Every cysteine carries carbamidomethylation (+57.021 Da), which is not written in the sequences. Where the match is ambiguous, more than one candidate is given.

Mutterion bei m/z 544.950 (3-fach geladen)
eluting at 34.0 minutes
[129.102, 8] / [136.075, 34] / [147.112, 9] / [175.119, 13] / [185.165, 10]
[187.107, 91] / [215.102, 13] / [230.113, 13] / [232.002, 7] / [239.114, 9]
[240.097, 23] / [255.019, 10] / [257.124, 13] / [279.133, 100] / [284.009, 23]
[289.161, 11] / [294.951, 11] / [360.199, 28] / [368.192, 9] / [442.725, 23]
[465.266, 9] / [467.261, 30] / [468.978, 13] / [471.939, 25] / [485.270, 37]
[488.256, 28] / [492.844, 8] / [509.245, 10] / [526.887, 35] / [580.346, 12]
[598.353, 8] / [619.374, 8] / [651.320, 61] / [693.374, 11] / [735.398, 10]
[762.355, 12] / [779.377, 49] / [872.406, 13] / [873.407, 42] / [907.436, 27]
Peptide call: QASVVIQQQYQANR
Estimated probability: 99%
Other possibilities: none in contention
Molecular formula: C69H113N23O23
Calculated mass: 1631.8380 Da
Share of listed intensity explained: 40%
Bond coverage: 9 of 13
Source protein: Abnormal spindle-like microcephaly-associated protein (ASPM, Q8IZT6)
Protein positions: 2359-2372
Organism: Homo sapiens
Neutral mass: 1631.828 Da
Fragment ions: y1 (175.119) | y2 (289.161) | y3 (360.199) | y4 (488.256) | y5 (651.320) | y6 (779.377) | y7 (907.436) | b5 (485.270) | b6 (598.353) | y6-NH3 (762.355) | b4-H2O (368.192) | b5-H2O (467.261) | b6-H2O (580.346) | immonium Y (136.075)

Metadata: The biological material was derived from Homo sapiens. Proteolytic enzyme: trypsin. Fragmentation | HCD.